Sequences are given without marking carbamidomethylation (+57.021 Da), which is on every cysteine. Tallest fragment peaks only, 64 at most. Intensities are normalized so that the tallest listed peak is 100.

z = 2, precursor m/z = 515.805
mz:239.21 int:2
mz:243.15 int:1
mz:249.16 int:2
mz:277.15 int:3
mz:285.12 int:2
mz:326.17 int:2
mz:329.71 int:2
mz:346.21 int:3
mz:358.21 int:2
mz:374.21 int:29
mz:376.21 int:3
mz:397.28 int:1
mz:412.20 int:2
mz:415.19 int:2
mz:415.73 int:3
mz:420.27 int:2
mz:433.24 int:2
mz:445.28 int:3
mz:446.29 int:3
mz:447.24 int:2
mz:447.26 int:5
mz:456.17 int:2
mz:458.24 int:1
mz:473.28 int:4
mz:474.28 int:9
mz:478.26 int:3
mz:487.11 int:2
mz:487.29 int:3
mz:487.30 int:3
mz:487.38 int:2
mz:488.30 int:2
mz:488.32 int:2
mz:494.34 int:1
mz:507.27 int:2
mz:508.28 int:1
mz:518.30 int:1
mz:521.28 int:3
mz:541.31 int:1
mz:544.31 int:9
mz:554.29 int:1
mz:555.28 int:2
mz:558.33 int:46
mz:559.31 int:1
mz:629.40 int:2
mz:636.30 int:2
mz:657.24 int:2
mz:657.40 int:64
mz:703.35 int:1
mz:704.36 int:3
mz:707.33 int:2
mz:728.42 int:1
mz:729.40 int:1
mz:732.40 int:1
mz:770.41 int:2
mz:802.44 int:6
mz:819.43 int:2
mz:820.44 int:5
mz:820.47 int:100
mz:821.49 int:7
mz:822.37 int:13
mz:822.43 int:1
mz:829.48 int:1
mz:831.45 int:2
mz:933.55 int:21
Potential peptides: {"(ac)-MSLAVLLNK": 0.30, "(ac)-MSLVALLNK": 0.10}
The peaks leave doubt about the order of one residue pair.
Observed mass: 1029.595 Da
Assigned peaks, assuming the first: [(657.40, "y6+"), (374.21, "b3+ or y3+"), (544.31, "b5+"), (445.28, "b4+"), (346.21, "a3+"), (487.29, "y4+"), (629.40, "a6+")]

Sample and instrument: Sample from Saccharomyces cerevisiae. Peptides were produced with trypsin as the protease. Fragment masses are of low resolution, good to about 0.5 m/z.